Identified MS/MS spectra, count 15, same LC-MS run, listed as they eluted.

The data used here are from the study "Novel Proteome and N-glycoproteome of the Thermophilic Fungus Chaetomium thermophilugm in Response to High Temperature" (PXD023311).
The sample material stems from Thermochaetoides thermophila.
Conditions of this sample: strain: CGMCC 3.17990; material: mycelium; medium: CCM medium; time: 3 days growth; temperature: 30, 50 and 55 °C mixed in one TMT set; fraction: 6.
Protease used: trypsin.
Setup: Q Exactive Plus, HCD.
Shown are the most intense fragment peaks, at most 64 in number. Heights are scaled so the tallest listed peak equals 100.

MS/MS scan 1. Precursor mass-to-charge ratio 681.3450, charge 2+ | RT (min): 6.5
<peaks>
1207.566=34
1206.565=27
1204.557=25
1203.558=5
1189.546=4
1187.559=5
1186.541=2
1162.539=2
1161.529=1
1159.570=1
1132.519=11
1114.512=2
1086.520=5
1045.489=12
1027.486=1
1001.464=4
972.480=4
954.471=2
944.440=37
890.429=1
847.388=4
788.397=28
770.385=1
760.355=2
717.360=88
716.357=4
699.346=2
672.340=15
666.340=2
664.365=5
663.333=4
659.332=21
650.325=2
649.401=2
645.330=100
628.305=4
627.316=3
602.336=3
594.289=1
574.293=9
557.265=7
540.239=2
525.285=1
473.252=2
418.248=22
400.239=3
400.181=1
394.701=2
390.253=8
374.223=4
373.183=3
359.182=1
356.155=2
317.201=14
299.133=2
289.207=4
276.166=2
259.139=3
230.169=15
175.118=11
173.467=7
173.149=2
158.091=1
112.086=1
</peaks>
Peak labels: imm R-NH3 (112.086); y1-NH3 (158.091); y1 (175.118); whole tag (230.169); y2-NH3 (259.139); y2 (276.166); a1 (289.207); int PSN (299.133); b1 (317.201); y3-NH3 (373.183); a2 (390.253); int PSNT (400.181); b2-H2O (400.239); b2 (418.248); y5-NH3 (557.265); y5 (574.293); b4 (602.336); y6-H2O (627.316); y6-NH3 (628.305); y6 (645.330); precursor-H2O^2 (672.340); b5-H2O (699.346); b5 (717.360); y7 (760.355); b6-H2O (770.385); b6 (788.397); y8 (847.388); y9 (944.440); b8-H2O (954.471); b8 (972.480); y10-H2O (1027.486); y10 (1045.489); b9 (1086.520)
Plausible peptides: {"(+229.16)-STPSDAPSNTR": "99%"}
Modified residues: a TMT 6/10/11-plex tag on the N-terminus
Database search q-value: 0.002
Specificity: one end was not made by the enzyme

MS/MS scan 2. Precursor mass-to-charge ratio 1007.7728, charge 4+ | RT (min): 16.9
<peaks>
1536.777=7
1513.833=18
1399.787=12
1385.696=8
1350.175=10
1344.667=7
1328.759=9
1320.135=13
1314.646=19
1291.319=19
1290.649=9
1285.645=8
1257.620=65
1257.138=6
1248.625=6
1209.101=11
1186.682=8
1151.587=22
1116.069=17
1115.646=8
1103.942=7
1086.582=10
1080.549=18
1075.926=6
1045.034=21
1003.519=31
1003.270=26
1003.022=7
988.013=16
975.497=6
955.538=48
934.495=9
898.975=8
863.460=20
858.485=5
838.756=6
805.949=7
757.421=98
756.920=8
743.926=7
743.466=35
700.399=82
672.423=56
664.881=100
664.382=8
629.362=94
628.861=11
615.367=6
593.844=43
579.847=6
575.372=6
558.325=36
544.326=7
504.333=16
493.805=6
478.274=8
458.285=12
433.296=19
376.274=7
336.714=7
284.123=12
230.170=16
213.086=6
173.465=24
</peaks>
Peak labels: int PD (213.086); whole tag (230.170); int PDA (284.123); y5^2 (336.714); y1 (376.274); y2 (433.296); b4^2 (458.285); y8^2 (478.274); b5^2 (493.805); y3 (504.333); b6^2 (558.325); y4 (575.372); b7^2 (593.844); int K(+229.16)QE (615.367); b8^2 (629.362); b9^2 (664.881); y5 (672.423); b10^2 (700.399); y6 (743.466); b11^2 (757.421); b12^2 (805.949); y21^3 (838.756); y7 (858.485); b13^2 (863.460); b14^2 (898.975); b15^2 (934.495); y8 (955.538); y15^2 (988.013); precursor-H2O^4 (1003.022); precursor-NH3^4 (1003.270); precursor-NH3^4 iso1 (1003.519); y16^2 (1045.034); y17^2 (1080.549); y9 (1086.582); b6 (1115.646); y18^2 (1116.069); y19^2 (1151.587); b7 (1186.682); y20^2 (1209.101); y21-H2O^2 (1248.625); y21^2 (1257.620); y22^2 (1314.646); b9 (1328.759); y11 (1344.667); y23^2 (1350.175); y24^2 (1385.696); b10 (1399.787); b11 (1513.833); b24^2 (1536.777)
Plausible peptides: {"(+229.16)-AK(+229.16)QEAEAAAANPDAAANGTK(+229.16)DEEMPDAPAAGK(+229.16) isolated at M+1": "99%"}
Modified residues: a TMT 6/10/11-plex tag on the N-terminus, a TMT 6/10/11-plex tag on K2, a TMT 6/10/11-plex tag on K20 and a TMT 6/10/11-plex tag on K32
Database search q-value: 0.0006

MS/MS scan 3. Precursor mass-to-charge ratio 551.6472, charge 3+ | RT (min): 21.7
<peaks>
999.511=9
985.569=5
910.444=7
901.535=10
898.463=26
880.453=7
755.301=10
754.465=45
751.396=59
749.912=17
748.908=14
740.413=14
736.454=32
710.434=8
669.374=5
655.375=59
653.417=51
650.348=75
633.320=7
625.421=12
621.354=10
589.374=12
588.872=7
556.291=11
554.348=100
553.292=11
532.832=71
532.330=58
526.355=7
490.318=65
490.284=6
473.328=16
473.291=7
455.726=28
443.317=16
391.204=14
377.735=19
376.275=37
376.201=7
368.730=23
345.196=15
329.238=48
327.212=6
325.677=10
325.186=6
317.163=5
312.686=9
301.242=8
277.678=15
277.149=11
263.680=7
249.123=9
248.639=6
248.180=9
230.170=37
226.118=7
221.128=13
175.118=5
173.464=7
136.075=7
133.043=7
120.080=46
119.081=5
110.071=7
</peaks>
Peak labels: imm F (120.080); imm C(cam) (133.043); int TF-CO (221.128); int PQ (226.118); whole tag (230.170); int TF (249.123); a1 (301.242); y3-NH3^2 (317.163); int PQV (325.186); y3^2 (325.677); b1 (329.238); y4^2 (376.201); y1 (376.275); y2-NH3 (473.291); y2 (490.318); a3 (526.355); b3 (554.348); a4 (625.421); y3-NH3 (633.320); y3 (650.348); b4 (653.417); b5-H2O (736.454); y4 (751.396); b5 (754.465); y5-H2O (880.453); y5 (898.463); b6 (901.535); y6 (999.511)
Plausible peptides: {"(+229.16)-VPQVTFTC(+57.02)NK(+229.16) isolated at M+1": "99%"}
Modified residues: a TMT 6/10/11-plex tag on the N-terminus, carbamidomethylation on C8 and a TMT 6/10/11-plex tag on K10
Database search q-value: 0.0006

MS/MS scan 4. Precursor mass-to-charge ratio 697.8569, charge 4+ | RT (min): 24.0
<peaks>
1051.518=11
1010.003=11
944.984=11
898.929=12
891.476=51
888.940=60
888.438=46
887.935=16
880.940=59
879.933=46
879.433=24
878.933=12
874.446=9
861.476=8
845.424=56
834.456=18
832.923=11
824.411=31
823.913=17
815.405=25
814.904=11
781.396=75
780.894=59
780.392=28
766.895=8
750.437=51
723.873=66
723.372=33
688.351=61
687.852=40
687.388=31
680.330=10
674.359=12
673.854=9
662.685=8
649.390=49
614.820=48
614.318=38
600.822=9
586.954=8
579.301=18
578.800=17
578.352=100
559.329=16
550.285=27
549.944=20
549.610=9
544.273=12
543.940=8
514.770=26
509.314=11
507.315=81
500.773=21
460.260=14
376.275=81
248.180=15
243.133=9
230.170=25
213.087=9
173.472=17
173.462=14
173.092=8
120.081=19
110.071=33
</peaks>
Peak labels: imm H (110.071); imm F (120.081); int TA (173.092); whole tag (230.170); y1 (376.275); b2 (460.260); y2 (507.315); b7^2 (514.770); b8^2 (550.285); b3 (559.329); y3 (578.352); b9^2 (578.800); b9^2 iso1 (579.301); b10^2 (614.318); b10^2 iso1 (614.820); y4 (649.390); b4 (687.388); b11^2 (687.852); b11^2 iso1 (688.351); b12^2 (723.372); y5 (750.437); b13^2 (780.392); y12^2 (781.396); b14-H2O^2 (814.904); b14^2 (823.913); b14^2 iso1 (824.411); b5 (834.456); y14^2 (845.424); b6-NH3 (874.446); b15-H2O^2 (878.933); b15-H2O^2 iso1 (879.433); b15-H2O^2 iso2 (879.933); y15^2 (880.940); b15^2 (887.935); b6 (891.476); y18^2 (1051.518)
Plausible peptides: {"(+229.16)-TEVQFGHAGAFANSQLETAAMK(+229.16) with a sodium ion in place of a proton (+21.982 Da); the site is not settled": "90%"}

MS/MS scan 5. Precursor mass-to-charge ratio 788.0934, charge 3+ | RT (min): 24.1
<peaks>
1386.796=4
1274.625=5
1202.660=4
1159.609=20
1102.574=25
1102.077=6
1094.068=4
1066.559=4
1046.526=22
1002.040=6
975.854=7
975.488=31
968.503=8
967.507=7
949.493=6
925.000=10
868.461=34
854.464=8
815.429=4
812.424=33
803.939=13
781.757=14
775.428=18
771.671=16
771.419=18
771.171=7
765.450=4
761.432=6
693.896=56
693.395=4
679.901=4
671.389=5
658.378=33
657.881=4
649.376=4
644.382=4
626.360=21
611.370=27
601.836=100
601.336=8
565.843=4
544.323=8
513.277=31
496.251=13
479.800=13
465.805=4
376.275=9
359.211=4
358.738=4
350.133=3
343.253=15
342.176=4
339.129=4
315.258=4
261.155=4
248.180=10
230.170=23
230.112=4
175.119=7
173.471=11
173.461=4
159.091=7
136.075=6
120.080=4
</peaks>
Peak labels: imm Y (136.075); y1 (175.119); whole tag (230.170); y3-NH3 (342.176); int YGE (350.133); b2^2 (358.738); b1 (359.211); b4^2 (479.800); y5-NH3 (496.251); y5 (513.277); b5^2 (544.323); b6^2 (601.836); y6 (626.360); b7-H2O^2 (649.376); b7^2 (658.378); b8^2 (693.896); b9^2 (775.428); precursor-H2O^3 (781.757); b10^2 (803.939); y8 (812.424); b11^2 (868.461); b12^2 (925.000); y9 (975.488); b14^2 (1002.040); y10 (1046.526); y11 (1159.609); b6 (1202.660); y12 (1274.625); b8 (1386.796)
Plausible peptides: {"(+229.16)-EK(+229.16)LEEDLAYGELPGPSR isolated at M+1": "99%"}
Modified residues: a TMT 6/10/11-plex tag on the N-terminus and a TMT 6/10/11-plex tag on K2
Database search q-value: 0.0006

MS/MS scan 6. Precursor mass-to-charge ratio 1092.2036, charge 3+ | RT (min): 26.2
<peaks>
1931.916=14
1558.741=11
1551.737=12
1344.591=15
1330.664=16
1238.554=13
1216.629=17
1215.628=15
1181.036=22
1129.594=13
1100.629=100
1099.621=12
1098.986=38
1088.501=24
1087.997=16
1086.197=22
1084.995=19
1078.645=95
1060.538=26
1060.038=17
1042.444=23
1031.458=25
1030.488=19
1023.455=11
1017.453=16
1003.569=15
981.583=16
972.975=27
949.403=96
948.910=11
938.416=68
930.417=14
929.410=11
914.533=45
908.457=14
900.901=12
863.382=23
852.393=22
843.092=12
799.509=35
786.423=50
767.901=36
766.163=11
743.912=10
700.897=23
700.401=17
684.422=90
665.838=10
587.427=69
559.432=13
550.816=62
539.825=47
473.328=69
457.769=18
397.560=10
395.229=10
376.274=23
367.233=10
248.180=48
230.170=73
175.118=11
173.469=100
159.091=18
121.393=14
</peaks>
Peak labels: imm W (159.091); whole tag (230.170); y1 (376.274); int PPTV (395.229); b4^2 (457.769); y2 (473.328); y8^2 (539.825); b5^2 (550.816); a1 (559.432); b1 (587.427); b7^2 (665.838); y4 (684.422); y12^2 (786.423); b3 (799.509); b10^2 (852.393); y14^2 (908.457); b4 (914.533); b12^2 (949.403); y15^2 (972.975); y7 (981.583); y16^2 (1030.488); b13^2 (1042.444); y8 (1078.645); precursor-H2O^3 (1086.197); y17^2 (1087.997); y17^2 iso1 (1088.501); b14^2 (1098.986); y18^2 (1181.036); b6 (1215.628); b6 iso1 (1216.629); y19^2 (1238.554); b7 (1330.664); y21^2 (1344.591)
Plausible peptides: {"(+229.16)-K(+229.16)PDDWDDEEDGDWIPPTVPNPK(+229.16) plus a sodium ion in place of a proton (+21.982 Da), site not determined": "90%"}

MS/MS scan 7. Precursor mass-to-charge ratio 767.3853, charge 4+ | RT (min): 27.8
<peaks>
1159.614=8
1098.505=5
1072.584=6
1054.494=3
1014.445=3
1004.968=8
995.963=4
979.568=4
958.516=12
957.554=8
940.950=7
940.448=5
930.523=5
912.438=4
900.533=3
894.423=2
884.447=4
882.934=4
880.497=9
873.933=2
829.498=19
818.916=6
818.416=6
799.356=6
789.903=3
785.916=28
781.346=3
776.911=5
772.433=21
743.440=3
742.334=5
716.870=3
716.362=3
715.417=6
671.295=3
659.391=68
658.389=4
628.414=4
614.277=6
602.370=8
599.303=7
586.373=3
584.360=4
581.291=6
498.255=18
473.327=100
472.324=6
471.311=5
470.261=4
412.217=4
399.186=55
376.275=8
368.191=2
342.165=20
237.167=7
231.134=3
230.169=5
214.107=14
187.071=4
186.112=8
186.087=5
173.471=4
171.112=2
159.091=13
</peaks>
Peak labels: imm W (159.091); whole tag (230.169); b4 (586.373); y6 (628.414); b5 (715.417); y13^2 (716.362); y13^2 iso1 (716.870); y7 (743.440); b6 (772.433); y14^2 (789.903); y15^2 (818.416); y15^2 iso1 (818.916); y16-H2O^2 (873.933); y8 (880.497); y16^2 (882.934); a7 (930.523); y17^2 (940.448); y17^2 iso1 (940.950); b7 (958.516); y9 (979.568); y18-H2O^2 (995.963); y18^2 (1004.968); y19^2 (1054.494)
Plausible peptides: {"(+229.16)-VVTGEGWVEDEGFGEEHVHDIVALGR isolated at M+1": "99%"}
Modified residues: a TMT 6/10/11-plex tag on the N-terminus
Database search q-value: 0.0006

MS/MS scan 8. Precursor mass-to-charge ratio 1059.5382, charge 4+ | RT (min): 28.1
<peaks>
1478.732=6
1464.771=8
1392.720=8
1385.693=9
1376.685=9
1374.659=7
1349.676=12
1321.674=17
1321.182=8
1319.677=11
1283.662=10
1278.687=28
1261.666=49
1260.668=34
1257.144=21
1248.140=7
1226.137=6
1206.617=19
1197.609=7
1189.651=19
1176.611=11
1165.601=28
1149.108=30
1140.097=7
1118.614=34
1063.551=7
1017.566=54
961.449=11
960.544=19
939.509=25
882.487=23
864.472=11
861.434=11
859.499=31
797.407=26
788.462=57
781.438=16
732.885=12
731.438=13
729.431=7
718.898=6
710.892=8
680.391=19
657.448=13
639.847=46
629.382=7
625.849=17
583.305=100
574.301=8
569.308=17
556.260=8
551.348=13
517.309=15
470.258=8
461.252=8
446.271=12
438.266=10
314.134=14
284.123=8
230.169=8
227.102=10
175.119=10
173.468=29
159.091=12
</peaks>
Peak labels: imm W (159.091); y1 (175.119); int PE (227.102); whole tag (230.169); int GPE (284.123); b2 (438.266); y4 (446.271); b7-H2O^2 (461.252); b7^2 (470.258); y5 (517.309); b3 (551.348); b9-H2O^2 (574.301); b9^2 (583.305); int N(+0.98)GK(+229.16)V (629.382); b10^2 (639.847); b4 (680.391); y7 (731.438); b11^2 (732.885); b5 (781.438); y8 (788.462); b12^2 (797.407); y9 (859.499); b13^2 (861.434); b6-H2O (864.472); b6 (882.487); b7 (939.509); y10 (960.544); y11 (1017.566); y12 (1118.614); y21-H2O^2 (1140.097); y21^2 (1149.108); b9 (1165.601); b17^2 (1176.611); y13 (1189.651); y22-H2O^2 (1197.609); y22^2 (1206.617); b18^2 (1226.137); y23-H2O^2 (1248.140); y23^2 (1257.144); b10-H2O (1260.668); b10-H2O iso1 (1261.666); b10 (1278.687); b19^2 (1283.662); y24^2 (1321.182); y24^2 iso1 (1321.674); y14 (1349.676); y25-H2O^2 (1376.685); y25^2 (1385.693); b21^2 (1392.720); b11 (1464.771); y26^2 (1478.732)
Plausible peptides: {"(+229.16)-AHIETTGPEIWEQTN(+0.98)GK(+229.16)VDAFTC(+57.02)ATGTAGTLAGITR isolated at M+1": "90%"}
Modified residues: a TMT 6/10/11-plex tag on the N-terminus, deamidation on N15, a TMT 6/10/11-plex tag on K17 and carbamidomethylation on C23

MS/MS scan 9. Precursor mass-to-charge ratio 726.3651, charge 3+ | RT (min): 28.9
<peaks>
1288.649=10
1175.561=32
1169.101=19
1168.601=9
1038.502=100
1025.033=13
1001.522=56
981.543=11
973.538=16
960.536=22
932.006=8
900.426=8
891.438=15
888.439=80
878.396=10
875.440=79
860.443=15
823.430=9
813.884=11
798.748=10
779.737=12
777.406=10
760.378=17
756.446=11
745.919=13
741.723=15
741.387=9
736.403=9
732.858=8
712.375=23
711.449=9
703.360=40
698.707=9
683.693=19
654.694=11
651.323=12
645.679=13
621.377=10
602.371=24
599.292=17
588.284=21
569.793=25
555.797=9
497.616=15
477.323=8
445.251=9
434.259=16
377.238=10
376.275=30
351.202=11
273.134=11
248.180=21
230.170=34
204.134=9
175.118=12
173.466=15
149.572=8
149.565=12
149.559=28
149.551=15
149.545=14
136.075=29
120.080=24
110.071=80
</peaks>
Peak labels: imm H (110.071); imm F (120.080); imm Y (136.075); y1 (175.118); whole tag (230.170); b1 (377.238); b2 (434.259); b9^2 (569.793); y8^2 (588.284); y4 (599.292); b10^2 (651.323); b5 (703.360); y5 (712.375); b11^2 (732.858); b6 (760.378); a7 (860.443); y6 (875.440); b7 (888.439); y15^2 (900.426); b8 (1001.522); y7 (1038.502); y8 (1175.561); y9 (1288.649)
Plausible peptides: {"(+229.16)-FGPGDGQLHYYLFNYR isolated at M+1": "99%"}
Modified residues: a TMT 6/10/11-plex tag on the N-terminus
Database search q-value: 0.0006

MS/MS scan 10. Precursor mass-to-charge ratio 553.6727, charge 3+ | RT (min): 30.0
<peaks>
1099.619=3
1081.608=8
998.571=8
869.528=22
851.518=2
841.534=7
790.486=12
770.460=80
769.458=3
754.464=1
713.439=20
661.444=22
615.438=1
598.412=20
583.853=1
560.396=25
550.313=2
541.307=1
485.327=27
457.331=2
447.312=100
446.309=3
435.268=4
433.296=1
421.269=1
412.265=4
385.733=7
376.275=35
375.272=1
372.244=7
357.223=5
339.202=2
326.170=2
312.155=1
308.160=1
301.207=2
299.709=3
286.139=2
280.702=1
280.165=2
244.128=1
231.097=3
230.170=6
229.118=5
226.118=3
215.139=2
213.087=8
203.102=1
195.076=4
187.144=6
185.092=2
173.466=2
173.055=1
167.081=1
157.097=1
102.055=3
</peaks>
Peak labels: imm E (102.055); int GV (157.097); int N(+0.98)G (173.055); int TL-CO (187.144); int ET-CO (203.102); int ET-H2O (213.087); int TL (215.139); int LN(+0.98) (229.118); whole tag (230.170); int ET (231.097); y3^2 (280.702); int LN(+0.98)G (286.139); b1 (301.207); b2 (372.244); y1 (376.275); y2 (447.312); a3 (457.331); b3 (485.327); y3 (560.396); b4 (598.412); y4 (661.444); b5 (713.439); b6 (770.460); y5 (790.486); a7 (841.534); b7-H2O (851.518); b7 (869.528); b8 (998.571); b9-H2O (1081.608); b9 (1099.619)
Plausible peptides: {"(+229.16)-AALLN(+0.98)GVETLAK(+229.16)": "99%"}
Modified residues: a TMT 6/10/11-plex tag on the N-terminus, deamidation on N5 and a TMT 6/10/11-plex tag on K12
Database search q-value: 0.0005

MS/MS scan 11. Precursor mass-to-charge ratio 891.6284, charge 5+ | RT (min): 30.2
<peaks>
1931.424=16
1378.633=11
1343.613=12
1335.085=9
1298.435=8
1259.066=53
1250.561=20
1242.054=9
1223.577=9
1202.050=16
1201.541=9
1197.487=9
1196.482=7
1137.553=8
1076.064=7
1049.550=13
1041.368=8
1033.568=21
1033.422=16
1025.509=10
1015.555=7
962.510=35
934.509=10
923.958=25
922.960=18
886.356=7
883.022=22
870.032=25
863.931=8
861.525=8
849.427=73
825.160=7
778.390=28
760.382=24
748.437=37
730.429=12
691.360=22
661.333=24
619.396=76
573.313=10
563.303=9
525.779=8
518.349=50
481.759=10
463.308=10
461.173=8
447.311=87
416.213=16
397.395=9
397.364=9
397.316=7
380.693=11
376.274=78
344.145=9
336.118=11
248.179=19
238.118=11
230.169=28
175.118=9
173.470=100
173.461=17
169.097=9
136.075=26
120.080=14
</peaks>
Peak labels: imm F (120.080); imm Y (136.075); int PA (169.097); whole tag (230.169); int DYG (336.118); int LDD (344.145); y1 (376.274); y2 (447.311); y3 (518.349); b3 (563.303); y4 (619.396); b5 (691.360); y5-H2O (730.429); y5 (748.437); b6-H2O (760.382); b6 (778.390); b7 (849.427); y6 (861.525); b16^2 (922.960); b8 (962.510); y8-H2O (1015.555); y8 (1033.568); b9 (1049.550); b22-NH3^2 (1250.561); b22^2 (1259.066)
Plausible peptides: {"(+229.16)-GFEGASAISSNAYFGRPESEDDPASAALDDYGDLETAAK(+229.16) isolated at M+1": "90%"}
Modified residues: a TMT 6/10/11-plex tag on the N-terminus and a TMT 6/10/11-plex tag on K39
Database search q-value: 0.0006

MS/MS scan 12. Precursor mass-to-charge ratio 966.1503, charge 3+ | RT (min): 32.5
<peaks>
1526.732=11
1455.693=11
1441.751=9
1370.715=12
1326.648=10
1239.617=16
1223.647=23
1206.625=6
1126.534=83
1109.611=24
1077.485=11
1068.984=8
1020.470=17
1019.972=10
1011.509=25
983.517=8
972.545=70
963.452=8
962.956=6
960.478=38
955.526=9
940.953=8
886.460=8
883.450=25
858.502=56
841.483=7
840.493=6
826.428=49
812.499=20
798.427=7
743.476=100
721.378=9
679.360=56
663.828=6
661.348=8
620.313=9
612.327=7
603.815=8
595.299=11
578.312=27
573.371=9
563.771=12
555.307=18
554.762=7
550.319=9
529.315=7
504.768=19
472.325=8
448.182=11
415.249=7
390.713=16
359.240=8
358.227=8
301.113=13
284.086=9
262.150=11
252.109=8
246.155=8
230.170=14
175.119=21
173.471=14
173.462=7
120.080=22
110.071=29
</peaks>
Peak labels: imm H (110.071); imm F (120.080); y1 (175.119); whole tag (230.170); y2 (246.155); int NH (252.109); int GQD (301.113); b2 (358.227); y3 (359.240); b3 (415.249); int FGQD (448.182); y4 (472.325); a4 (550.319); y10^2 (555.307); y5 (573.371); b4 (578.312); y11-NH3^2 (603.815); y11^2 (612.327); b5-H2O (661.348); b5 (679.360); y13^2 (721.378); y7 (743.476); b6 (826.428); y8-H2O (840.493); y8-NH3 (841.483); y8 (858.502); b7 (883.450); y9-NH3 (955.526); precursor-NH3^3 (960.478); b16^2 (962.956); b16^2 iso1 (963.452); y9 (972.545); a8 (983.517); b8 (1011.509); b17^2 (1019.972); b17^2 iso1 (1020.470); b18-NH3^2 (1068.984); b18^2 (1077.485); y10 (1109.611); b9 (1126.534); y11-NH3 (1206.625); y11 (1223.647); b10 (1239.617); b11 (1326.648); y12 (1370.715); y13 (1441.751); b12 (1455.693); b13 (1526.732)
Plausible peptides: {"(+229.16)-GAGYTFGQDISEAFNHNN(+0.98)GLTLIAR": "99%"}
Modified residues: a TMT 6/10/11-plex tag on the N-terminus and deamidation on N18
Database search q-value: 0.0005

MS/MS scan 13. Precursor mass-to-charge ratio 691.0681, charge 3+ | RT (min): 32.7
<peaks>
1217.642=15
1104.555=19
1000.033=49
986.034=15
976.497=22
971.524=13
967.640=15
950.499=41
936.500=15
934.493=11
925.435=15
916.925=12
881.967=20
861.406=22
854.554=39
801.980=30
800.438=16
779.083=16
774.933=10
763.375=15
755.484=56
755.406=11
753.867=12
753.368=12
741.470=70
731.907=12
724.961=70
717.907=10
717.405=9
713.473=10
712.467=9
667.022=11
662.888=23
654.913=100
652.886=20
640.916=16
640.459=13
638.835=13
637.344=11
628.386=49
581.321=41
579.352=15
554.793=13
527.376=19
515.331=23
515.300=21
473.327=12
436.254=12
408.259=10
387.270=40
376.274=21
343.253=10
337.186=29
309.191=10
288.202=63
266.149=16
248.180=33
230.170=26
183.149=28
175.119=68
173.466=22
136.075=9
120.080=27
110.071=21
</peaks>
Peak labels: y1 (175.119); whole tag (230.170); y2 (288.202); b1 (343.253); y3 (387.270); b3 (515.300); y4 (515.331); b4 (628.386); b10^2 (654.913); a5 (713.473); b5 (741.470); y6 (763.375); b6 (854.554); b7 (967.640); y8 (976.497); y9 (1104.555); y10 (1217.642)
Plausible peptides: {"(+229.16)-LGDILILQGRPC(+47.98)QVIR": "85%"}
Modified residues: a TMT 6/10/11-plex tag on the N-terminus and trioxidation on C12

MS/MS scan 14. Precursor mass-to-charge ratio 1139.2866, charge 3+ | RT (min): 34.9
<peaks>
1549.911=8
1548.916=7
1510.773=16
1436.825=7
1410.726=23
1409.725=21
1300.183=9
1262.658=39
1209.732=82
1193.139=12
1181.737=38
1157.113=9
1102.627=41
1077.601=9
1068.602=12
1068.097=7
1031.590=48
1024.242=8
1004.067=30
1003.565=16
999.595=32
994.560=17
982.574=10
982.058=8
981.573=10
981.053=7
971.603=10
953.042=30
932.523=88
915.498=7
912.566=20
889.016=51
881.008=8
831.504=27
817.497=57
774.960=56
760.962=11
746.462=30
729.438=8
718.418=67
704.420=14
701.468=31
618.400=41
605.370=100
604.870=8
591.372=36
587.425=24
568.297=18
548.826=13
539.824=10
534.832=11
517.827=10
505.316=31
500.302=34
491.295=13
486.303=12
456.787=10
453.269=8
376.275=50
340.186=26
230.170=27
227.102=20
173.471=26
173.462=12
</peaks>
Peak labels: int PE (227.102); whole tag (230.170); int IPE (340.186); y1 (376.275); int IPEL (453.269); b4^2 (456.787); b5-H2O^2 (491.295); b5^2 (500.302); y2 (505.316); b6-H2O^2 (539.824); b6^2 (548.826); int PELLD (568.297); b1 (587.425); b7^2 (605.370); y3 (618.400); b2 (701.468); b9^2 (718.418); y4-NH3 (729.438); y4 (746.462); b10^2 (774.960); y5 (817.497); b11^2 (831.504); b12^2 (889.016); b4 (912.566); y6-NH3 (915.498); y6 (932.523); b13^2 (953.042); a5 (971.603); b5-NH3 (982.574); b14-H2O^2 (994.560); b5 (999.595); b14^2 (1003.565); b14^2 iso1 (1004.067); y7 (1031.590); b15-H2O^2 (1068.097); b15-H2O^2 iso1 (1068.602); y8 (1102.627); b16^2 (1157.113); a7 (1181.737); b7 (1209.732); y9 (1262.658); y10 (1409.725); y10 iso1 (1410.726); y11 (1510.773); b10 (1548.916); b10 iso1 (1549.911)
Plausible peptides: {"(+229.16)-K(+229.16)NPNSPIPELLDQTFC(+57.02)AVDAQLEK(+229.16) isolated at M+1": "99%"}
Modified residues: a TMT 6/10/11-plex tag on the N-terminus, a TMT 6/10/11-plex tag on K1, carbamidomethylation on C16 and a TMT 6/10/11-plex tag on K24
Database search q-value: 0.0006

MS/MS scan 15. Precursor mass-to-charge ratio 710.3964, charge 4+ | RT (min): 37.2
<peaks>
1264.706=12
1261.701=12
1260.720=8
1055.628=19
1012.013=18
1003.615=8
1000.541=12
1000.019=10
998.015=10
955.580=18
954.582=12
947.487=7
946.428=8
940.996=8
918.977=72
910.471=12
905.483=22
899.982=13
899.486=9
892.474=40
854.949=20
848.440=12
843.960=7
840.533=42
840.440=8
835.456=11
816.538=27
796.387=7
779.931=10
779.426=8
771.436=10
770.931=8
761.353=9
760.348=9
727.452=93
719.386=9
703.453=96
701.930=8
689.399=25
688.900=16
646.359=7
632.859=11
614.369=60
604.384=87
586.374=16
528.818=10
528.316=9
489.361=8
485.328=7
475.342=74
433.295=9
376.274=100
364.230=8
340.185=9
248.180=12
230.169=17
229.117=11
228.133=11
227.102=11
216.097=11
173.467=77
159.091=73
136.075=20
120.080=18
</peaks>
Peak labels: imm Y (136.075); imm W (159.091); int NT (216.097); int PE (227.102); int LN (228.133); int VE (229.117); whole tag (230.169); int PEL (340.185); y1 (376.274); y2 (475.342); b3 (485.328); y3-H2O (586.374); y3 (604.384); b4 (614.369); y4 (703.453); b5 (727.452); y10^2 (779.426); y10^2 iso1 (779.931); y5 (816.538); b6 (840.533); y12^2 (892.474); b7 (954.582); y14^2 (1000.019); b8 (1055.628); b10-NH3 (1264.706)
Plausible peptides: {"(+229.16)-IAAEILNTPELYEQWLVEVK(+229.16) + a sodium ion in place of a proton (+21.982 Da) (site open)": "90%"}